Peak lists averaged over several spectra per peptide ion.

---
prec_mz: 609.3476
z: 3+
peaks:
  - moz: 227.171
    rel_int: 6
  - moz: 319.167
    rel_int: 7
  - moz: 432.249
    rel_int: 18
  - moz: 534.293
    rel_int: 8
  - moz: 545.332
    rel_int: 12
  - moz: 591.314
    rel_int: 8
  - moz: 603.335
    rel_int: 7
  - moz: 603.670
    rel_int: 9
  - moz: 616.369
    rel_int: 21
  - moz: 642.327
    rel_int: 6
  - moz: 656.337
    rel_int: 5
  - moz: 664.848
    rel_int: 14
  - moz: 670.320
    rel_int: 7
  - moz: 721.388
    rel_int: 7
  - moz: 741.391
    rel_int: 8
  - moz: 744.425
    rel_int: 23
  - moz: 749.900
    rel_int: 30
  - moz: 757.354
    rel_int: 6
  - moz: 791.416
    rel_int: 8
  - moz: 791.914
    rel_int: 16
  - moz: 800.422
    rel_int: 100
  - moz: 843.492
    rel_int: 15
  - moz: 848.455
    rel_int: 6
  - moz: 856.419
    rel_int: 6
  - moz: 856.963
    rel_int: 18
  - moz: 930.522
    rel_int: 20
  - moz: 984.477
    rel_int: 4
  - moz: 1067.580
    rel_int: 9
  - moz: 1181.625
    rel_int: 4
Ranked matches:
1. LLTGLFNHSVQAIISGR | high, 99%
Stretches of unproven order: S15-R17
Matched peaks: 800.422 is y(15)++ | 749.900 is y(14)++ | 744.425 is y(7) | 616.369 is y(6) | 930.522 is y(9) | 856.963 is y(16)++ | 432.249 is y(4) | 791.914 is y(15)-NH3++ | 843.492 is y(8) | 664.848 is y(12)++ | 545.332 is y(5) | 1067.580 is y(10) | 603.670 is prec-H2O+++ iso1 | 741.391 is y(14)-NH3++ | 591.314 is y(11)++ | 534.293 is y(10)++ | 791.416 is y(15)-H2O++ | 721.388 is y(13)++ | 319.167 is y(3) | 603.335 is prec-H2O+++ | 227.171 is b(2) | 848.455 is y(16)-NH3++ | 656.337 is y(12)-NH3++ | 1181.625 is y(11)

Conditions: Species: Zea mays. Fragmentation type: CID.